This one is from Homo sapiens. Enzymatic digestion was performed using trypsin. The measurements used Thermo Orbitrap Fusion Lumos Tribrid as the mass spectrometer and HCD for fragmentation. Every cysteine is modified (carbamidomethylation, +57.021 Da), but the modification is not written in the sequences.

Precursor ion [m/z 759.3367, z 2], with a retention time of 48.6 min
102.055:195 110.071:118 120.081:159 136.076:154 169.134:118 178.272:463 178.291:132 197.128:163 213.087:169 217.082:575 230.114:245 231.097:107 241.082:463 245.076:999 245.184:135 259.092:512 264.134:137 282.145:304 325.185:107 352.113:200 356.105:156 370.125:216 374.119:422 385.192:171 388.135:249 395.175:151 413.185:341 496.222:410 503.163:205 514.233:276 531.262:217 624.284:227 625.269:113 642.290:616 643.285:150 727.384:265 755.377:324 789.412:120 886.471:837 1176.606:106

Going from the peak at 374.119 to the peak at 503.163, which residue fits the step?
The match is glutamate (E): gap 129.044, residue mass 129.043.

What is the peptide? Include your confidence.
DEEEEPPSMTQLL
How sure: firm

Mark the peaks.
- imm. E, 102.06
- a2+, 217.08
- b2+, 245.08
- y2+, 245.18
- internal PPS-H2O, 264.13
- internal PPS, 282.15
- b3-H2O+, 356.11
- internal EEE-H2O, 370.13
- b3+, 374.12
- internal EEE, 388.14
- internal PPSM, 413.19
- b4+, 503.16
- internal PPSMT, 514.23
- internal PPSMTQ, 642.29
- y7+, 789.41
- y8+, 886.47

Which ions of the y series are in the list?
y2, y7 and y8.

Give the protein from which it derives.
Disintegrin and metalloproteinase domain-containing protein 9 (ADAM9, Q13443), residues 189 to 201.

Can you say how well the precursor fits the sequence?
m/z (calc) = 759.3374; error = -1.0 ppm.

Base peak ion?
The peak at m/z 245.076 is b2+: the first 2 residues (DE), charge 1+.